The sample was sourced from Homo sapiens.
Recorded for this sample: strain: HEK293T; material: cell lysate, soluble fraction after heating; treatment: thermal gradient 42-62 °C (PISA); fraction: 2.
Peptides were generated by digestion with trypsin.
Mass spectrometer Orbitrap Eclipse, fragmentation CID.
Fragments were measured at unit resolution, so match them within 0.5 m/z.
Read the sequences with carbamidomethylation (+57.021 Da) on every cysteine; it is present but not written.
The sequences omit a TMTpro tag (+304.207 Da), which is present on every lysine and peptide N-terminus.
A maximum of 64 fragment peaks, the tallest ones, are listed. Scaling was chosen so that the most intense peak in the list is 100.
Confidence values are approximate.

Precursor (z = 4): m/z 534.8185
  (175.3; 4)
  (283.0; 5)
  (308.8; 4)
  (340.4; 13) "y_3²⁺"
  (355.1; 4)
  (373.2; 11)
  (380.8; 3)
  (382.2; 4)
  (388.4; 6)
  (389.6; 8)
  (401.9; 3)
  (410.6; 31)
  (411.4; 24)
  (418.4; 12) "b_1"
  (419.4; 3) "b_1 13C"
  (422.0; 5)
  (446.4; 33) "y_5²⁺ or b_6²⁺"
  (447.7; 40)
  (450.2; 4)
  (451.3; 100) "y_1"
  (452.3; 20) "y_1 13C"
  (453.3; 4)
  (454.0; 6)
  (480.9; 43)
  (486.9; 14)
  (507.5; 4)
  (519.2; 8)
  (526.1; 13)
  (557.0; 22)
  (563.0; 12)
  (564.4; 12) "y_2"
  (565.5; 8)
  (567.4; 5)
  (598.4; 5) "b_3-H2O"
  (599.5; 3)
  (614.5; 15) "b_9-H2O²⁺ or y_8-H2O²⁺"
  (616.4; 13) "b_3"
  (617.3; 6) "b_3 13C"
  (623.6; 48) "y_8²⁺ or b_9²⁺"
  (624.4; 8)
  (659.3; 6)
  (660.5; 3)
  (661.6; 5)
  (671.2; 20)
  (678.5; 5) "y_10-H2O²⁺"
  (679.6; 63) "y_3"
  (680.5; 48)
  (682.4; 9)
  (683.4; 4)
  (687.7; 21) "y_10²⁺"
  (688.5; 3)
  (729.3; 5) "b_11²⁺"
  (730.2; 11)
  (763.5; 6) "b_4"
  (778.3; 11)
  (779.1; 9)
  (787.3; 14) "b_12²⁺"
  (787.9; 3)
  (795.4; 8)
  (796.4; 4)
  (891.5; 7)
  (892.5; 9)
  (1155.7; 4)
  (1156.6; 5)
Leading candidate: LPTFGAPEQLVDLK, firm, 99%
Elemental formula: C87[13C]14H164N18[15N]4O27
Monoisotopic mass: 2135.2487 Da
Explained intensity: 45%
Cleavages seen: 6 of 13
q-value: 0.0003
Source protein: E3 ubiquitin/ISG15 ligase TRIM25 (TRIM25, Q14258)
Location: 403-416
Measured neutral mass: 2135.245 Da
Order taken from the database: P2-T3, G5-V11